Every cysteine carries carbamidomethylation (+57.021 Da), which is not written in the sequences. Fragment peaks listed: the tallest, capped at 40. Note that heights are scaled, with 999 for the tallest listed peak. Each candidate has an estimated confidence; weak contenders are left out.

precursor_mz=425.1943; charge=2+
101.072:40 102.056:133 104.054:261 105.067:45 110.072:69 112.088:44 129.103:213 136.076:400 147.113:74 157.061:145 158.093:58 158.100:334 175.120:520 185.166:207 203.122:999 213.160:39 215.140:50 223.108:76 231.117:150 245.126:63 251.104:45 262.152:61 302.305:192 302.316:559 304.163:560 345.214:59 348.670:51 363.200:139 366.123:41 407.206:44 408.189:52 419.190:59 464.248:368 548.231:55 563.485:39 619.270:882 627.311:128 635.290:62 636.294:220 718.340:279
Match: MVAEDER (99%)
Modified residues: none; Formula: C33H56N10O14S; Monoisotopic mass: 848.3698 Da; Mass error: +5.0 ppm; Intensity explained: 51%; Bond coverage: 6 of 6; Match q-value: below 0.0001; Protein: Protein MON2 homolog (MON2, A0AAA9T6Y7); Residues: 180-186; Order not shown by the fragments: none
Peak identities:
102.06: Imm-E
104.05: Imm-M
112.09: Imm-R-NH3
158.09: y1-NH3
175.12: y1
203.12: a2
231.12: b2
304.16: y2
419.19: y3
548.23: y4
619.27: y5
718.34: y6

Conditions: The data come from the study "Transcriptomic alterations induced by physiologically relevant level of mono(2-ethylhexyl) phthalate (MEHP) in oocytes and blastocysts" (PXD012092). The analysed material came from Bos taurus. Conditions of this sample: material: in vitro matured oocytes (pool of 200). Protein digestion was performed with trypsin. The mass spectrometer was Q Exactive.